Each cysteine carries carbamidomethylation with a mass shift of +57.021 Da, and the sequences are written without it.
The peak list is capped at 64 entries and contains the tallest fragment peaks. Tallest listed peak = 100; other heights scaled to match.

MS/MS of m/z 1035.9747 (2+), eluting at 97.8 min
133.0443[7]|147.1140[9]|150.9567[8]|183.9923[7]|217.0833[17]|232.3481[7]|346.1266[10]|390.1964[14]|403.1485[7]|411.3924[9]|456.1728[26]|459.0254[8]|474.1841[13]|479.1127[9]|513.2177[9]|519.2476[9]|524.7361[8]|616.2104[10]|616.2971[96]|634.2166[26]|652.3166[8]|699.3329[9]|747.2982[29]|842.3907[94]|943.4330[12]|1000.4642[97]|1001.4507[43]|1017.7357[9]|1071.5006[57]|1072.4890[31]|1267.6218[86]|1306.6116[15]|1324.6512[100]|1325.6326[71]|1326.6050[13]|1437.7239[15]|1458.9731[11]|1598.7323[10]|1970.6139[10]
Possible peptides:
1. SEEGACLGPVAGTPEPEGADK, probability 99%
Calculated monoisotopic mass: 2069.9212 Da
Backbone bonds with an ion: 16 of 20
Source protein: Islet cell autoantigen 1 (ICA1, Q05084)
Species: Homo sapiens
Measured neutral mass: 2069.935 Da
Order not shown by the fragments: S1-E2, P9-V10, G18-D20
Fragment ions:
133.0443[7] "immonium C(cam)"|147.1140[9] "y1"|150.9567[8] "unassigned"|183.9923[7] "unassigned"|217.0833[17] "b2"|232.3481[7] "unassigned"|346.1266[10] "b3"|390.1964[14] "y4"|403.1485[7] "b4"|411.3924[9] "unassigned"|456.1728[26] "b5-H2O"|459.0254[8] "unassigned"|474.1841[13] "b5"|479.1127[9] "unassigned"|513.2177[9] "unassigned"|519.2476[9] "y5"|524.7361[8] "unassigned"|616.2104[10] "b6-H2O"|616.2971[96] "y6"|634.2166[26] "b6"|652.3166[8] "unassigned"|699.3329[9] "unassigned"|747.2982[29] "b7"|842.3907[94] "y8"|943.4330[12] "y9"|1000.4642[97] "y10"|1001.4507[43] "unassigned"|1017.7357[9] "unassigned"|1071.5006[57] "y11"|1072.4890[31] "unassigned"|1267.6218[86] "y13"|1306.6116[15] "unassigned"|1324.6512[100] "y14"|1325.6326[71] "unassigned"|1326.6050[13] "b14"|1437.7239[15] "y15"|1458.9731[11] "unassigned"|1598.7323[10] "unassigned"|1970.6139[10] "unassigned"

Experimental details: Species of origin: Homo sapiens. Recorded for this sample: material: colorectal tissue, microdissected cells (FFPE); clinical group: adenoma. The digestion used trypsin. Precursors were fragmented using HCD.